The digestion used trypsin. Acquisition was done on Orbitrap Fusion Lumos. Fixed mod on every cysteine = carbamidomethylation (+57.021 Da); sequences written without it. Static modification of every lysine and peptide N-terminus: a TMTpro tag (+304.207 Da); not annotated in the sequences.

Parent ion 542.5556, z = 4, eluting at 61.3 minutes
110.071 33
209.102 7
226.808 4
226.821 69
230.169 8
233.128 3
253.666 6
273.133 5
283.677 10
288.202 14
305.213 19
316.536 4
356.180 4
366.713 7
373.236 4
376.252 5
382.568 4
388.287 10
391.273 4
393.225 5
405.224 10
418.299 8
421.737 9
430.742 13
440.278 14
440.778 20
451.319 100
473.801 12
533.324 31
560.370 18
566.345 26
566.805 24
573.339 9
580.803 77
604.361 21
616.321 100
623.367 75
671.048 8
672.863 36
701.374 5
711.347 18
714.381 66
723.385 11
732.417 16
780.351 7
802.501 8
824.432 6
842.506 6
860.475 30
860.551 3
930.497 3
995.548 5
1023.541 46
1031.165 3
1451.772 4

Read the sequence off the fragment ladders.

Taking the precursor at m/z 542.5556 with its charge of 4+, we get a neutral mass of 2166.193 Da.

Series: y; read from: C-terminus; start: water plus a proton (19.018):
y1 451.319: +432.301 = K(+304.21)
y2 566.345: +115.026 = D
y3 623.367: +57.022 = G
Step from the last y ion to MH+: 1543.83 = a gap, left open

From a start of one proton (1.007), the b ions read from the N-terminal end:
b1 418.299: +417.292 = L/I with the terminal +304.21
b2 533.324: +115.025 = D
b3 604.361: +71.037 = A
b4 732.417: +128.056 = Q
b5 860.475: +128.058 = Q
b6 1023.541: +163.066 = Y

Joining the ladders at b 1023.541 and y 623.367: 521.30 = a gap, left open

The steps fix LDAQQY{521.30}GDK, where a mass stands for residues that they leave open. L stands for leucine or isoleucine, which have the same mass.

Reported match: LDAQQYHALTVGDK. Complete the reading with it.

The gap of 521.30 is HALTV, calculated 521.296.
The peptide's calculated mass is 2166.193 Da.

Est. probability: 0.99
Labelled peaks:
m/z 451.32: y1 +K
m/z 566.35: y2 +D
m/z 283.68: y2²⁺
m/z 623.37: y3 +G
m/z 418.30: b1 +L
m/z 533.32: b2 +D
m/z 604.36: b3 +A
m/z 732.42: b4 +Q
m/z 860.48: b5 +Q
m/z 1023.54: b6 +Y
m/z 580.80: b7²⁺ +H
m/z 616.32: b8²⁺ +A
m/z 672.86: b9²⁺ +L
m/z 723.39: b10²⁺ +T
m/z 714.38: b10-H2O²⁺
m/z 995.55: a6
m/z 209.10: internal HA
m/z 110.07: immonium H
m/z 305.21: intact tag